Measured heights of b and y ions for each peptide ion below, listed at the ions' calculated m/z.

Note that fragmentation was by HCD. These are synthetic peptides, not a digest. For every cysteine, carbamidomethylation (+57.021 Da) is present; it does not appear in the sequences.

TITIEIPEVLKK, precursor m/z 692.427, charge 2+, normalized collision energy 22
[
147.113/5.00 [y1];
215.139/40.99 [b2];
275.208/5.00 [y2];
316.187/24.00 [b3];
388.292/3.00 [y3];
429.271/6.00 [b4];
478.295/1.00 [y8++];
487.360/2.00 [y4];
534.837/6.00 [y9++];
558.313/14.00 [b5];
585.361/100.00 [y10++];
641.903/4.00 [y11++];
671.397/8.00 [b6];
713.456/43.99 [y6];
826.540/18.99 [y7];
955.582/30.00 [y8];
1068.666/13.00 [y9];
1109.645/1.00 [b10];
1169.714/34.01 [y10]
]

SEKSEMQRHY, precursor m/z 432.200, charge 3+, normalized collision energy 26
[
182.081/4.00 [y1];
217.082/4.00 [b2];
367.674/2.00 [y5++];
432.195/100.00 [y6++];
475.241/1.00 [y3];
475.711/7.00 [y7++];
539.759/18.99 [y8++];
557.259/7.00 [b9++];
561.251/2.00 [b5];
603.300/2.00 [y4];
604.280/2.00 [y9++];
950.415/1.00 [y7]
]

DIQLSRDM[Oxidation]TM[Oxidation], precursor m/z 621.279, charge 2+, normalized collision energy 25
[
166.053/32.01 [y1];
229.118/39.99 [b2];
267.101/25.00 [y2];
357.177/68.99 [b3];
414.136/3.00 [y3];
470.261/13.00 [b4];
507.223/38.99 [y8++];
529.163/4.00 [y4];
557.293/4.00 [b5];
563.765/3.00 [y9++];
685.264/18.01 [y5];
713.394/10.00 [b6];
772.296/97.02 [y6];
828.421/6.00 [b7];
885.380/100.00 [y7];
975.456/20.00 [b8];
1013.439/45.00 [y8];
1076.504/18.99 [b9]
]

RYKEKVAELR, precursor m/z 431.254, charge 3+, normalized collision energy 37
[
175.119/74.02 [y1];
288.203/66.02 [y2];
289.158/8.00 [b4++];
320.172/10.00 [b2];
353.206/21.00 [b5++];
402.740/7.00 [b6++];
417.246/13.00 [y3];
448.267/23.00 [b3];
488.283/100.00 [y4];
577.309/30.00 [b4];
587.351/56.98 [y5];
705.404/18.01 [b5];
715.446/9.00 [y6]
]

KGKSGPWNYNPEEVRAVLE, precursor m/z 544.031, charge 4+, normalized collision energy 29
[
148.060/100.00 [y1];
186.124/1.00 [b2];
261.145/29.00 [y2];
378.189/2.00 [b10+++];
428.227/7.00 [b8++];
453.554/1.00 [b12+++];
458.272/1.00 [b5];
509.759/16.00 [b9++];
521.282/11.00 [y9++];
555.325/3.00 [b6];
566.780/56.01 [b10++];
581.625/4.00 [b15+++];
587.351/5.00 [y5];
605.304/20.00 [b16+++];
615.307/3.00 [b11++];
638.327/31.01 [b17+++];
676.022/7.00 [b18+++];
679.828/4.00 [b12++];
682.341/4.00 [y18+++];
686.420/9.00 [y6];
741.404/22.00 [b7];
744.349/2.00 [b13++];
815.462/24.00 [y7];
855.447/2.00 [b8];
907.453/4.00 [b16++];
944.505/2.00 [y8];
956.987/7.00 [b17++];
1018.510/2.00 [b9];
1041.557/2.00 [y9];
1132.553/3.00 [b10]
]

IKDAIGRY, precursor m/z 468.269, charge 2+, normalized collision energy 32
[
182.081/4.00 [y1];
242.186/4.00 [b2];
357.213/3.00 [b3];
395.204/9.00 [y3];
411.727/24.00 [y7++];
428.250/1.00 [b4];
508.288/9.00 [y4];
579.325/34.01 [y5];
694.352/100.00 [y6];
822.447/12.00 [y7]
]